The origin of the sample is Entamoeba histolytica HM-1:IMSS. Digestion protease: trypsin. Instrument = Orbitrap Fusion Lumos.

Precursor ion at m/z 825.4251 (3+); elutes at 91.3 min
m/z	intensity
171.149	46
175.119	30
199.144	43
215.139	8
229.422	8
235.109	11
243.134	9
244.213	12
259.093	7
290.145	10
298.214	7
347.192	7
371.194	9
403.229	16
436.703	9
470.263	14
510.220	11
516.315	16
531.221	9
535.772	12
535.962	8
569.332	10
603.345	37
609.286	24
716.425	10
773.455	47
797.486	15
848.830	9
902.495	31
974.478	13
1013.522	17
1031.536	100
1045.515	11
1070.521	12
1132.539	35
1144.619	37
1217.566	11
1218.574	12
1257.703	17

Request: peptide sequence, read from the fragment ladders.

The precursor at m/z 825.4251, charge 3+, has a neutral mass of 2473.253 Da.

y series, read from the C-terminus, beginning at water plus a proton (19.018):
y1 175.119: +156.101 = R
y2 290.145: +115.026 = D
y3 403.229: +113.084 = L/I
y4 516.315: +113.086 = L/I
y5 603.345: +87.030 = S
y6 716.425: +113.080 = L/I
y7 773.455: +57.030 = G
y8 902.495: +129.040 = E
y9 1031.536: +129.041 = E
y10 1144.619: +113.083 = L/I
y11 1257.703: +113.084 = L/I
MH+ exceeds the last y ion by 1216.56, corresponding to residues not identified by this step

b series, N-terminal end first, starting from the mass of a proton (1.007):
b2 199.144: +198.137 = a mass that would fit V + V
b3 298.214: +99.070 = V
b5 470.263: +172.049 = tentatively D + G, order unknown
b6 569.332: +99.069 = V
b ion 1070.521: +501.189 = residues not identified by this step
b ion 1217.566: +147.045 = M(+15.99)

Result: [gap 198.137]V[gap 172.049]V[gap 501.189]M[Oxidation]LLEEGLSLLDR, incomplete where a mass is shown. Any L could be I.

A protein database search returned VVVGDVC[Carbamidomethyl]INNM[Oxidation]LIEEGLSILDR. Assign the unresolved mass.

198.137 Da is VV, whose residues add up to 198.137.
172.049 Da is GD, whose residues add up to 172.048.
501.189 Da is C[Carbamidomethyl]INN, whose residues add up to 501.201.
Peptide mass: 2473.256 Da (calculated).

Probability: 99%
Marked peaks:
| m/z | ion |
|---|---|
| 171.149 | a2 |
| 175.119 | y1 |
| 199.144 | b2 |
| 215.139 | internal IE-CO |
| 243.134 | internal IE |
| 259.093 | internal EE |
| 290.145 | y2 |
| 298.214 | b3 |
| 371.194 | internal VVGD |
| 403.229 | y3 |
| 470.263 | b5 |
| 516.315 | y4 |
| 569.332 | b6 |
| 603.345 | y5 |
| 716.425 | y6 |
| 773.455 | y7 |
| 902.495 | y8 |
| 1013.522 | y9-H2O |
| 1031.536 | y9 |
| 1070.521 | b10 |
| 1144.619 | y10 |
| 1217.566 | b11 |
| 1218.574 | b11 isotope |
| 1257.703 | y11 |